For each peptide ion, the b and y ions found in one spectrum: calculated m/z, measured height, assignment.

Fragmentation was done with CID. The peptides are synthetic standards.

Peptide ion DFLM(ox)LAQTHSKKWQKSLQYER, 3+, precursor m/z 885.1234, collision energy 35
m=263.103;h=5 = b2
m=298.145;h=1 = y4++
m=304.162;h=1 = y2
m=376.187;h=10 = b3
m=398.203;h=1 = y6++
m=462.251;h=2 = y7++
m=467.225;h=5 = y3
m=523.222;h=10 = b4
m=526.280;h=1 = y8++
m=537.258;h=2 = b9++
m=595.283;h=7 = y4
m=619.320;h=17 = y9++
m=636.306;h=6 = b5
m=644.821;h=3 = b11++
m=683.367;h=12 = y10++
m=707.343;h=6 = b6
m=708.367;h=16 = y5
m=708.869;h=16 = b12++
m=747.415;h=6 = y11++
m=790.931;h=23 = y12++
m=795.400;h=45 = y6
m=801.909;h=9 = b13++
m=835.402;h=5 = b7
m=859.460;h=35 = y13++
m=865.938;h=23 = b14++
m=909.984;h=33 = y14++
m=923.495;h=30 = y7
m=929.985;h=23 = b15++
m=936.450;h=4 = b8
m=974.013;h=36 = y15++
m=1009.532;h=100 = y16++
m=1030.043;h=4 = b17++
m=1051.553;h=18 = y8
m=1066.074;h=79 = y17++
m=1073.508;h=4 = b9
m=1094.073;h=2 = b18++
m=1139.592;h=35 = y18++
m=1160.541;h=4 = b10
m=1175.604;h=2 = b19++
m=1196.134;h=4 = y19++
m=1237.632;h=23 = y9
m=1240.126;h=13 = b20++
m=1269.668;h=1 = y20++
m=1288.635;h=5 = b11
m=1365.727;h=5 = y10
m=1416.730;h=5 = b12
m=1493.822;h=1 = y11
m=1580.854;h=1 = y12
m=1602.810;h=1 = b13
m=1717.913;h=1 = y13
m=1730.868;h=1 = b14
m=1858.963;h=1 = b15

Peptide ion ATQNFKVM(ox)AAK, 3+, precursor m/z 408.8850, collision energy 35
m=145.097;h=4 = y3++
m=147.113;h=1 = y1
m=173.092;h=8 = b2
m=218.150;h=1 = y2
m=218.615;h=1 = y4++
m=268.149;h=1 = y5++
m=289.187;h=1 = y3
m=301.151;h=1 = b3
m=332.197;h=2 = y6++
m=345.682;h=4 = b6++
m=395.216;h=1 = b7++
m=405.731;h=1 = y7++
m=415.194;h=1 = b4
m=436.222;h=1 = y4
m=462.752;h=22 = y8++
m=468.734;h=1 = b8++
m=504.253;h=1 = b9++
m=526.781;h=100 = y9++
m=535.291;h=3 = y5
m=539.771;h=3 = b10++
m=562.262;h=1 = b5
m=577.305;h=15 = y10++
m=663.386;h=1 = y6
m=690.357;h=1 = b6
m=789.425;h=1 = b7
m=810.454;h=1 = y7
m=924.497;h=1 = y8
m=936.461;h=1 = b8
m=1007.498;h=1 = b9
m=1052.556;h=1 = y9

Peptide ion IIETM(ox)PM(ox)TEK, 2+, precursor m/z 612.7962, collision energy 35
m=227.175;h=21 = b2
m=276.155;h=1 = y2
m=311.149;h=1 = y5++
m=356.218;h=10 = b3
m=377.203;h=5 = y3
m=384.667;h=1 = y6++
m=435.191;h=1 = y7++
m=457.266;h=6 = b4
m=499.712;h=20 = y8++
m=524.238;h=1 = y4
m=556.254;h=14 = y9++
m=604.301;h=91 = b5
m=621.291;h=67 = y5
m=701.354;h=1 = b6
m=768.327;h=17 = y6
m=848.389;h=3 = b7
m=869.374;h=44 = y7
m=949.437;h=2 = b8
m=998.417;h=100 = y8
m=1078.479;h=4 = b9
m=1111.501;h=2 = y9

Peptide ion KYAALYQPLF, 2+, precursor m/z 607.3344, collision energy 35
m=274.166;h=1 = b5++
m=279.170;h=5 = y2
m=292.166;h=3 = b2
m=355.697;h=1 = b6++
m=363.203;h=4 = b3
m=376.223;h=79 = y3
m=419.727;h=4 = b7++
m=434.240;h=13 = b4
m=468.253;h=27 = b8++
m=504.282;h=40 = y4
m=524.795;h=58 = b9++
m=547.324;h=43 = b5
m=667.345;h=21 = y5
m=710.387;h=62 = b6
m=780.429;h=10 = y6
m=838.446;h=100 = b7
m=851.466;h=5 = y7
m=922.503;h=2 = y8
m=935.499;h=3 = b8
m=1048.583;h=27 = b9
m=1085.567;h=1 = y9

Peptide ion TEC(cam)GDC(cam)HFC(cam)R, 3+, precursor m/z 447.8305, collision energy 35
m=168.078;h=3 = y2++
m=175.119;h=1 = y1
m=231.098;h=17 = b2
m=310.142;h=1 = y4++
m=335.150;h=1 = y2
m=390.157;h=25 = y5++
m=430.637;h=5 = b7++
m=447.671;h=1 = y6++
m=448.150;h=1 = b4
m=476.182;h=20 = y7++
m=482.218;h=2 = y3
m=504.171;h=1 = b8++
m=556.197;h=100 = y8++
m=563.177;h=5 = b5
m=584.186;h=1 = b9++
m=619.277;h=1 = y4
m=620.718;h=8 = y9++
m=723.207;h=1 = b6
m=779.308;h=1 = y5
m=860.266;h=1 = b7
m=894.335;h=1 = y6
m=951.356;h=1 = y7